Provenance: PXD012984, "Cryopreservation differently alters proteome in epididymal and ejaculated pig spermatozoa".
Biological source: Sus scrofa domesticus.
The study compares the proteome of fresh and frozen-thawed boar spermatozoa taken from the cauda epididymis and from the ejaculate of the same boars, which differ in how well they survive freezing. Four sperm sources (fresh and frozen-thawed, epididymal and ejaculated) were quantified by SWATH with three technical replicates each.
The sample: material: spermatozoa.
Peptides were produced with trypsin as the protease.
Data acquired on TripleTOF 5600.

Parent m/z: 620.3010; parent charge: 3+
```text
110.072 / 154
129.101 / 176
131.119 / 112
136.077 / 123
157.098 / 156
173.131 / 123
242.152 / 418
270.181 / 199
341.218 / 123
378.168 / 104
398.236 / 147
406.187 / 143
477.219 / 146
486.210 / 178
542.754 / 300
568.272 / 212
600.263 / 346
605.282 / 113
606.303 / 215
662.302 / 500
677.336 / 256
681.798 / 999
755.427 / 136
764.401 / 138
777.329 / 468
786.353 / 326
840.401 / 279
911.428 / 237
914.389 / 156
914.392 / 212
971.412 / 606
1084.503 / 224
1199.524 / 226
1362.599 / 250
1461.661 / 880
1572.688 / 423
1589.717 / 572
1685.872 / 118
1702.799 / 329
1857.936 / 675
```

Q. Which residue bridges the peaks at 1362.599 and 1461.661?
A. gap=99.062; residue=valine (V); residue mass=99.068

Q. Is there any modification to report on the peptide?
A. Nope.

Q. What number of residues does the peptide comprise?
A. 17 amino acid residues.

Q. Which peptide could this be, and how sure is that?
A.
#1 GVIQVYDLGHDGQGMNR, 99%

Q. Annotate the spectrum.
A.
mz,ion
110.072,immonium H
129.101,a2
136.077,immonium Y
157.098,b2
242.152,internal-IQ
270.181,b3
341.218,internal-VIQ
378.168,internal-VYD
398.236,b4
477.219,y4
486.210,y9++
542.754,y10++
568.272,y15+++
600.263,y11++
605.282,y5
662.302,y6
681.798,y12++
777.329,y7
786.353,y14-H2O++
914.389,y8
971.412,y9
1084.503,y10
1199.524,y11
1362.599,y12
1461.661,y13
1572.688,y14-NH3
1589.717,y14
1702.799,y15